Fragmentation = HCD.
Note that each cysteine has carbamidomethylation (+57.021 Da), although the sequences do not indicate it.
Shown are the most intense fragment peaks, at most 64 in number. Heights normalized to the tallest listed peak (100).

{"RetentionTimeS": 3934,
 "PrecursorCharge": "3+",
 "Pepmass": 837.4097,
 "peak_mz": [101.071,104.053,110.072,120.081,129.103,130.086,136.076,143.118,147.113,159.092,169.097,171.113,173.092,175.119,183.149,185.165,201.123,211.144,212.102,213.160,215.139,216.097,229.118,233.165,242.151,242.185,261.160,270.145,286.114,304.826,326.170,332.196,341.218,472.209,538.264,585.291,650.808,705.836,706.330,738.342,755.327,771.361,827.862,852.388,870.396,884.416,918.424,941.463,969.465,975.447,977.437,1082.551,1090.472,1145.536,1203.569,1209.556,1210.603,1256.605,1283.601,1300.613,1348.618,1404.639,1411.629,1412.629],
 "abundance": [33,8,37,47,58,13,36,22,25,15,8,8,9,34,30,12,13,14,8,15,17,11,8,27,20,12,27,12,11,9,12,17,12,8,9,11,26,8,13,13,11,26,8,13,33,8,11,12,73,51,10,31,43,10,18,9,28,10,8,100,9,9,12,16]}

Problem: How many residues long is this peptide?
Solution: The peptide has 23 residues.

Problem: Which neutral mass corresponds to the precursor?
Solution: 2509.207 Da, from (m/z − 1.00728) × 3.

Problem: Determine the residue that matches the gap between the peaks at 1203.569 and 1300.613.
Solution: The peaks are 97.044 apart, matching proline (P) with residue mass 97.053.

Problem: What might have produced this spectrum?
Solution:
1. LTHGESSTGVLQPLDGFGELCHR	0.99

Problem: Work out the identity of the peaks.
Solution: y1+ = 175.119, y3+ = 472.209, y4+ = 585.291, y6+ = 771.361, y7+ = 918.424, y8+ = 975.447, y9+ = 1090.472, y10+ = 1203.569, y11+ = 1300.613, y11++ = 650.808, b2+ = 215.139, b5+ = 538.264, b9+ = 870.396, b10+ = 969.465, b11+ = 1082.551, b12+ = 1210.603, y11-NH3+ = 1283.601, y12-NH3+ = 1411.629, y12-H2O++ = 705.836, y12-NH3++ = 706.330, b9-H2O+ = 852.388, int PL-CO = 183.149, int VL-CO = 185.165, int LD-CO = 201.123, int PL = 211.144, int VL = 213.160, int LD = 229.118, int LQ = 242.151, int PLD = 326.170, int VLQ = 341.218, Q immonium = 101.071, H immonium = 110.072, F immonium = 120.081, y12-NH3+ 13C = 1412.629

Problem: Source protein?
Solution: Alanine--glyoxylate aminotransferase (AGXT, P21549), residues 153 to 175.

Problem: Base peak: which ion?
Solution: m/z 1300.613, ion y11+, the last 11 residues (PLDGFGELCHR), charge 1+.

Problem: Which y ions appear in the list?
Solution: y1, y3, y4, y6, y7, y8, y9, y10 and y11.

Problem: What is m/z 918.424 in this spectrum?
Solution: Ion: y7+. m/z: 918.424. Corresponds to the last 7 residues (FGELCHR), charge 1+.